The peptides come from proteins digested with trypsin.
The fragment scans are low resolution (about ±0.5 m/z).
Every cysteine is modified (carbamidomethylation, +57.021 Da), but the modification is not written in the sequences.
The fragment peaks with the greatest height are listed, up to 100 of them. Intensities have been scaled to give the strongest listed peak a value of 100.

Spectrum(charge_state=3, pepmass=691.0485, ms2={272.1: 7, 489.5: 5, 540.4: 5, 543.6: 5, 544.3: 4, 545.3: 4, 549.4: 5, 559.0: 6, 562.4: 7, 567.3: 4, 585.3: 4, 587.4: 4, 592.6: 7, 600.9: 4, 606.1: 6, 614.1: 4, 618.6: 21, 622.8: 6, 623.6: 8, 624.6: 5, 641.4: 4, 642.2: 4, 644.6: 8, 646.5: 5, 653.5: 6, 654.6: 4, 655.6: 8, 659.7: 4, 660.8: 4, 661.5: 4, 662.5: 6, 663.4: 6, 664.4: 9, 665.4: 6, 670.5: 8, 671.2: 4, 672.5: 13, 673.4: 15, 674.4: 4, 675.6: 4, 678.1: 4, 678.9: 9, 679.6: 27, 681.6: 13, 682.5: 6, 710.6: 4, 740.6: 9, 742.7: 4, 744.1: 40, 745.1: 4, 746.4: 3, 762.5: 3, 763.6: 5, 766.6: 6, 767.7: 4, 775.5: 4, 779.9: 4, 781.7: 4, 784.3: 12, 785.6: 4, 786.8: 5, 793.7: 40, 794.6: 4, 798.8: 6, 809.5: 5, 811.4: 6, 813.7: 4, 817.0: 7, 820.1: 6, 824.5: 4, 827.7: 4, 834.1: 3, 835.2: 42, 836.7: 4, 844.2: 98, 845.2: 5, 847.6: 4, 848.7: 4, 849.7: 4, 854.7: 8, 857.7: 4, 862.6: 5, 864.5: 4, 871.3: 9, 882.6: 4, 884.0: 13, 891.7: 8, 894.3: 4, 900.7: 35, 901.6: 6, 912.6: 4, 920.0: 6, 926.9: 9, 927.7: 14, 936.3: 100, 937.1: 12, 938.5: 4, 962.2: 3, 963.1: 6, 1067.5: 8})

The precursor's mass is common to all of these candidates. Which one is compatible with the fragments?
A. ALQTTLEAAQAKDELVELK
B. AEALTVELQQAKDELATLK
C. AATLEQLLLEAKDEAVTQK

Option B. Match counts for b and y ions: 6 for A, 17 for B and 10 for C.

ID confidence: 99%
Fragment annotation:
mz,ion
545.3,y5
679.6,y12^2+
744.1,y13^2+
793.7,y14^2+
844.2,y15^2+
900.7,y16^2+
936.3,y17^2+
272.1,b3
585.3,b6
835.2,y15-H2O^2+
891.7,y16-H2O^2+